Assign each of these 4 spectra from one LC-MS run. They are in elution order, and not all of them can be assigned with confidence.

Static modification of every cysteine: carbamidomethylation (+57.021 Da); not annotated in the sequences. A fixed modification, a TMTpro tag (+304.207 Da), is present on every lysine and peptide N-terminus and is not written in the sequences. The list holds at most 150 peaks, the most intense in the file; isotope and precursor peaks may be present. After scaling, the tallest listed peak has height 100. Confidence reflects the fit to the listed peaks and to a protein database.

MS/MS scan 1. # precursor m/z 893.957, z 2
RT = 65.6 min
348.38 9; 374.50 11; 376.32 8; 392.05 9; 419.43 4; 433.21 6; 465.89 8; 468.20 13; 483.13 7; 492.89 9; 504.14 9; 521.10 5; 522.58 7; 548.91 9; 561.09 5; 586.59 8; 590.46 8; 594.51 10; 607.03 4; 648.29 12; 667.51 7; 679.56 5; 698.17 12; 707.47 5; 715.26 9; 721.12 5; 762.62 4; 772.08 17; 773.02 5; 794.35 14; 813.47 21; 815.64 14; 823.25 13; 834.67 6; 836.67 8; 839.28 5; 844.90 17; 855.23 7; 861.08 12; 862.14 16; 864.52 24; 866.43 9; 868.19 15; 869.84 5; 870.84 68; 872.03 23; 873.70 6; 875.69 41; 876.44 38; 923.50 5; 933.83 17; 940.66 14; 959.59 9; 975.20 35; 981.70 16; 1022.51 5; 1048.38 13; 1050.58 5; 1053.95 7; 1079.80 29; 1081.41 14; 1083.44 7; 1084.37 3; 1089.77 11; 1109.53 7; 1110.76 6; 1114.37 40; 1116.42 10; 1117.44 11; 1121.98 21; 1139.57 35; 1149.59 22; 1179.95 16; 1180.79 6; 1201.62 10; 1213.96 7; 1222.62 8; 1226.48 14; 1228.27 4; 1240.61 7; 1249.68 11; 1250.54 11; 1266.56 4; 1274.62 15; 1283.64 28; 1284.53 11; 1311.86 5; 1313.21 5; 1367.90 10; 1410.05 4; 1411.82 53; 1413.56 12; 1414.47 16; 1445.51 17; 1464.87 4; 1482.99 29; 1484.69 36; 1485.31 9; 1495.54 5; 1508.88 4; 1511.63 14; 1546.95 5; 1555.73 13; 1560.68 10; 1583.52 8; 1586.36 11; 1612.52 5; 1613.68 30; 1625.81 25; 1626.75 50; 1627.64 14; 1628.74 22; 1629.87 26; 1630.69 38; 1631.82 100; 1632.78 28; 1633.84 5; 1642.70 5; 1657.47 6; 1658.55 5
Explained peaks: 1411.82 y15, 1484.69 b13, 1139.57 y11, 1283.64 y13, 1226.48 y12, 1048.38 b9, 1413.56 b12, 648.29 b5, 1284.53 y13 13C, 504.14 b3, 348.38 a1, 376.32 b1, 1222.62 a11, 433.21 b2, 1050.58 y10-18, 1266.56 y13-17
Suggested sequence: AGAGSATLS(fo)MAYAGAR, probability 80% / AGAGSAT(fo)LSMAYAGAR, probability 5%
Positional isomers that this scan does not fully resolve.
Organism: Mus musculus

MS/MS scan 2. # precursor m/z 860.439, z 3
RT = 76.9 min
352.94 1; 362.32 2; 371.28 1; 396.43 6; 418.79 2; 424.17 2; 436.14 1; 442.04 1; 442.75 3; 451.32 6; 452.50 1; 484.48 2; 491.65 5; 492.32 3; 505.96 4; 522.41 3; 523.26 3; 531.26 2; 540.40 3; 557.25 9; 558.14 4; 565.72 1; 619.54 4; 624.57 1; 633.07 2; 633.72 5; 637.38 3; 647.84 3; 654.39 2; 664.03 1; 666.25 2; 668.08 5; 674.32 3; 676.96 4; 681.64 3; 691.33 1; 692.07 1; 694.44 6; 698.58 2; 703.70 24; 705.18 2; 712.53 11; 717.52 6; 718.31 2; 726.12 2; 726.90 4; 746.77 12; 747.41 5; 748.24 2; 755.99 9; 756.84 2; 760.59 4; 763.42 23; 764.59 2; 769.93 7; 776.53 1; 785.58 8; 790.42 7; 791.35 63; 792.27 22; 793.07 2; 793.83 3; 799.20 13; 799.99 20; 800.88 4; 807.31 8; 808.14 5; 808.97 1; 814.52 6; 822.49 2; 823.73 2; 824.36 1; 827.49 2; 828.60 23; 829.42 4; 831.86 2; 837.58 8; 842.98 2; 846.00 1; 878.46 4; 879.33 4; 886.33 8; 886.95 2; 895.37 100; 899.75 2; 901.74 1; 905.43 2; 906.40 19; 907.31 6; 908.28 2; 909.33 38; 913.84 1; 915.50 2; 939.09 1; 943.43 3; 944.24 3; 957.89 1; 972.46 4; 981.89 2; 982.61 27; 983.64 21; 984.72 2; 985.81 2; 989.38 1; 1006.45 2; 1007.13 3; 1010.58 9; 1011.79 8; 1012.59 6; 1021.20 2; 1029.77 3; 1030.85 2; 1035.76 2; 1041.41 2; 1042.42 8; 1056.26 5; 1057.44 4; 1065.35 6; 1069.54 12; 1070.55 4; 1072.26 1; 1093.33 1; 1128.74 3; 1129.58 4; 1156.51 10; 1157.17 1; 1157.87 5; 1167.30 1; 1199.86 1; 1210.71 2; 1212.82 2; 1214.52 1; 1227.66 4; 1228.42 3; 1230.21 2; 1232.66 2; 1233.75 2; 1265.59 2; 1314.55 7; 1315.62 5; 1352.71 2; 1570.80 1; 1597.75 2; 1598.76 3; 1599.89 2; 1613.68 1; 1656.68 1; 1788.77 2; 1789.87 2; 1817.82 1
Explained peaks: 895.37 b13^2+, 791.35 y5, 982.61 b6, 703.70 b10-18^2+ or b10-17^2+, 828.60 b12-18^2+, 792.27 y5 13C, 983.64 b6 13C, 906.40 y6, 799.20 y12^2+, 1069.54 y7, 746.77 b11-18^2+, 712.53 b10^2+, 1156.51 y8, 755.99 b11^2+, 557.25 b2, 1314.55 y10, 451.32 y1, 907.31 y6 13C, 694.44 y4, 1315.62 y10 13C, 676.96 b9^2+, 1227.66 y9, 558.14 b2 13C, 1070.55 y7 13C, 522.41 y2, 637.38 y3, 943.43 b14^2+, 654.39 b3, 452.50 y1 13C
Suggested sequence: HDPSLQPWSASYDPGS(fo)AK, probability 90%
Backbone bonds with an ion: 13 of 17 | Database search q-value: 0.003 | Organism: Mus musculus

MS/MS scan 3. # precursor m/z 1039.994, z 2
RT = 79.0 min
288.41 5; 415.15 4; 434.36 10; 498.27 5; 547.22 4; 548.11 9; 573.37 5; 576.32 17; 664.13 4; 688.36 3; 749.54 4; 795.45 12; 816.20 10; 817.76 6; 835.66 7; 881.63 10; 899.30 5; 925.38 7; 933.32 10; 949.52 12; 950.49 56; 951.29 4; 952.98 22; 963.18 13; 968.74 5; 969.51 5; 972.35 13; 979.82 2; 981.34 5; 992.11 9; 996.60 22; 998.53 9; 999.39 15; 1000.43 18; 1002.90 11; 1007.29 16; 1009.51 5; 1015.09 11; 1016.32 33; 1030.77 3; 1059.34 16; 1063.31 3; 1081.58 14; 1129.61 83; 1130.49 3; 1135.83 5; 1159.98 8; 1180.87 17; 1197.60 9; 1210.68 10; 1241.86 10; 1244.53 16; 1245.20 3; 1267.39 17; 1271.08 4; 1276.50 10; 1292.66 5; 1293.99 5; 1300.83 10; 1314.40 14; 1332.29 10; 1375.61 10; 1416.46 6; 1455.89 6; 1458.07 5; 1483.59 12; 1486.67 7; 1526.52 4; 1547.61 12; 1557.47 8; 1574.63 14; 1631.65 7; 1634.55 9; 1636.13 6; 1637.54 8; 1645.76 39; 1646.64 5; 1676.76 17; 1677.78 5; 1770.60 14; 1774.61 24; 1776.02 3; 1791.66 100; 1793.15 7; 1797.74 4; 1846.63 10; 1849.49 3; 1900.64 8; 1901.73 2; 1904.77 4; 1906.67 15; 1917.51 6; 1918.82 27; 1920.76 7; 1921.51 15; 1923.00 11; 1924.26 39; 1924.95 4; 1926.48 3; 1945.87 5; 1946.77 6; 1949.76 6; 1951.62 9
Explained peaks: 1791.66 b14, 1129.61 y10, 950.49 b6, 1645.76 y15, 576.32 b3, 1676.76 b13, 1244.53 y11, 1574.63 y14, 1081.58 b7, 1547.61 b12, 434.36 b1, 1276.50 b9-18, 1375.61 y12, 933.32 b6-17, 998.53 y9, 1486.67 y13-17, 1677.78 b13 13C, 981.34 y9-17, 1646.64 y15 13C, 899.30 y8, 288.41 y2, 1904.77 b15, 688.36 y6, 1130.49 y10 13C, 1063.31 b7-18
Suggested sequence: EAAQMDMVND(-h2o)GVEDLR, probability 75% / anything else, probability 25%

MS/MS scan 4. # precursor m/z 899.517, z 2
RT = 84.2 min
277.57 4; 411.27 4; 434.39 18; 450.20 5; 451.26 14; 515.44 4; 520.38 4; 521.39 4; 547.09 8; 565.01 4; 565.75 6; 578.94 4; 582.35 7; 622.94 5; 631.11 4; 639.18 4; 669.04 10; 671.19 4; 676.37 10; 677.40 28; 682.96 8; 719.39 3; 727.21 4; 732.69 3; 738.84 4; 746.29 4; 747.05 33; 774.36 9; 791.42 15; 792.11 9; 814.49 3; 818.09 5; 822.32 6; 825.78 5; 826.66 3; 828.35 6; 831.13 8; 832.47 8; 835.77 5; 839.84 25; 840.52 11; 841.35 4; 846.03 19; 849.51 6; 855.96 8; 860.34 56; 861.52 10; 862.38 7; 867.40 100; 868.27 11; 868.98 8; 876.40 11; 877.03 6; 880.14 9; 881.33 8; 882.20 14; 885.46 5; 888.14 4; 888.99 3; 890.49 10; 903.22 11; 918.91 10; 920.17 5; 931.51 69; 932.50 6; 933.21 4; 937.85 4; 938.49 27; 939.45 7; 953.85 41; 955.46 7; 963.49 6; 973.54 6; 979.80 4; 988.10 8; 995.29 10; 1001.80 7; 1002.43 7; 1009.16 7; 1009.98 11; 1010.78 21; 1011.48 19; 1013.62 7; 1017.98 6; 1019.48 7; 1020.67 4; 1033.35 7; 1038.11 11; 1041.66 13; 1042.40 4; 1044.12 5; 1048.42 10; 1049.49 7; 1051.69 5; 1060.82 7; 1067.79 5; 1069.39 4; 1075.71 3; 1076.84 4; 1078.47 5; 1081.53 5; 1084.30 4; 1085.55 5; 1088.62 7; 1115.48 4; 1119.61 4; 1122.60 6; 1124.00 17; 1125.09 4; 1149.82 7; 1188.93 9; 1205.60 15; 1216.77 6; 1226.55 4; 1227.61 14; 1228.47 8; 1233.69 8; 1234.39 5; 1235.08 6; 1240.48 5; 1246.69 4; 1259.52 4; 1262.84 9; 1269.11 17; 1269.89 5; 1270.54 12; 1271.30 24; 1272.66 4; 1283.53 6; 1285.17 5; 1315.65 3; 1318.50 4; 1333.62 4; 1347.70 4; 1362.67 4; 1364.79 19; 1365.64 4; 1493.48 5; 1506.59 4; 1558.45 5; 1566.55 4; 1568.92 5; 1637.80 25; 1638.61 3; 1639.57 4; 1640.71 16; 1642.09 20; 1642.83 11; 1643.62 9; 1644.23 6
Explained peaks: 867.40 y5, 931.51 b6, 860.34 b5, 747.05 b4, 938.49 y6, 1364.79 y10, 451.26 y1, 868.27 y5 13C, 676.37 b3, 890.49 prec-18^2+, 861.52 b5 13C, 832.47 a5, 682.96 y10^2+, 1233.69 y9-18, 582.35 y2, 939.45 y6 13C, 932.50 b6 13C, 1122.60 y8, 1216.77 b9, 849.51 y5-18, 1051.69 y7, 1365.64 y10 13C, 1115.48 b8, 719.39 a4
Suggested sequence: EIT(fo)ALAPSTMK, probability 90%
Backbone bonds with an ion: 8 of 10 | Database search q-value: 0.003

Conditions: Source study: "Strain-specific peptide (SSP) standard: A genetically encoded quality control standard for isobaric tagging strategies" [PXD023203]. organism=Mus musculus. Recorded for this sample: material: liver; mixed channels: liver from 8 mouse strains (129S1/SvImJ, A/J, C57BL/6J, CAST/EiJ, NOD/ShiLtJ, NZO/HlLtJ, PWK/PhJ, WSB/EiJ). enzyme=trypsin. The fragmentation method was CID, and the measurements were made on Orbitrap Eclipse. Expect fragment mass errors of up to 0.5 m/z.